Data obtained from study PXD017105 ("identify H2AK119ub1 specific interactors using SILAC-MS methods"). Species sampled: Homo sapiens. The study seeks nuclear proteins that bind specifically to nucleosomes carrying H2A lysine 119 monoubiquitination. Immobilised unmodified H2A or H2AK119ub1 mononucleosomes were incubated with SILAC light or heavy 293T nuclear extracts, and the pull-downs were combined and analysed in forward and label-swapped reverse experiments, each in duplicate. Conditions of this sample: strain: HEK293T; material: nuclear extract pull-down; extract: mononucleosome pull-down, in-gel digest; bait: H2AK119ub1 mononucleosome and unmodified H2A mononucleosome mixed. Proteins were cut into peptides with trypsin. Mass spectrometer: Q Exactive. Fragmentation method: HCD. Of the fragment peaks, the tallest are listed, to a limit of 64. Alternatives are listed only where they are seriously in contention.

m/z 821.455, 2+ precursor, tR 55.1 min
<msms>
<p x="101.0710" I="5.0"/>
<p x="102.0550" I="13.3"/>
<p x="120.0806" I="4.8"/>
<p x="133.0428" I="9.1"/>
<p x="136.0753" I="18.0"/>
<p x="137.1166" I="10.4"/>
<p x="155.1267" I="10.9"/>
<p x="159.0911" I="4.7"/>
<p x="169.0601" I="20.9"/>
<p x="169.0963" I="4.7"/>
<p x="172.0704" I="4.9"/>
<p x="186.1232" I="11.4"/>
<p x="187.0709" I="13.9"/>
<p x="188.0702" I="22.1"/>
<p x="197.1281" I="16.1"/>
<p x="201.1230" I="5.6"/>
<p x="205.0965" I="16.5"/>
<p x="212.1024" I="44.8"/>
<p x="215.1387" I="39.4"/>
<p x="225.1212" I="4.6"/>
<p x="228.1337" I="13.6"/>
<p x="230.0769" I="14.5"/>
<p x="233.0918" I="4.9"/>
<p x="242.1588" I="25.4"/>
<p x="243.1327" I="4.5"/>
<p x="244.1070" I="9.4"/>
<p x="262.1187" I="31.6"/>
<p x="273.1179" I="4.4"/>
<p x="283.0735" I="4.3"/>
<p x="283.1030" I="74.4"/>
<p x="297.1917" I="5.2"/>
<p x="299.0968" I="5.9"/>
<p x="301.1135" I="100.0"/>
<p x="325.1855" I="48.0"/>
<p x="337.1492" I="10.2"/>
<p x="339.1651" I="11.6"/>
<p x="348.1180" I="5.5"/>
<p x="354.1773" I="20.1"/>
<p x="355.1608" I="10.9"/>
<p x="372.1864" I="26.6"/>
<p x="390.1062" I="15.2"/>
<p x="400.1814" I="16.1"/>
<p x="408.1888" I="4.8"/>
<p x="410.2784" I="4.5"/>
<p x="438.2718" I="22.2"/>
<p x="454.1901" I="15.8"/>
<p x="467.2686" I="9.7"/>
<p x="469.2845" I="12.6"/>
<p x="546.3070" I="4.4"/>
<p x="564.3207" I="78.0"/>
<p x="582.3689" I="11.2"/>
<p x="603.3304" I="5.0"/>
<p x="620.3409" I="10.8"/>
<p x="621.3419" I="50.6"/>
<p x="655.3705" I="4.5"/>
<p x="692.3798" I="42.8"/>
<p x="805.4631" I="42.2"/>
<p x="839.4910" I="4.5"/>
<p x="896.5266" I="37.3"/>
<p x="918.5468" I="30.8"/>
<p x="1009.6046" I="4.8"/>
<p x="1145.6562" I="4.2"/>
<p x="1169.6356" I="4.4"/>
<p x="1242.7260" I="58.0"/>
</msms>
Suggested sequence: EGNVPNIIIAGPPGTGK[+8.0142]
Confidence in the match: confident
Formula: C66[13C]6H120N18[15N]2O23
Share of listed intensity explained: 63%
Bonds covered: 10 of 16
Protein: Replication factor C subunit 2 (RFC2, P35250)
Residues: 66-82
Protein's organism: Homo sapiens
Observed mass: 1640.895 Da
Peaks accounted for:
102.0550: a1
137.1166: y1-H2O
155.1267: y1
169.0601: b2-H2O
172.0704: internal GN
187.0709: b2
197.1281: internal VP
212.1024: internal PN
228.1337: internal NI
273.1179: a3
283.1030: b3-H2O
301.1135: b3
325.1855: internal PNI
372.1864: a4
400.1814: b4
438.2718: internal PNII
467.2686: y5
546.3070: y6-H2O
564.3207: y6
603.3304: y7-H2O
621.3419: y7
692.3798: y8
805.4631: y9
918.5468: y10
1242.7260: y13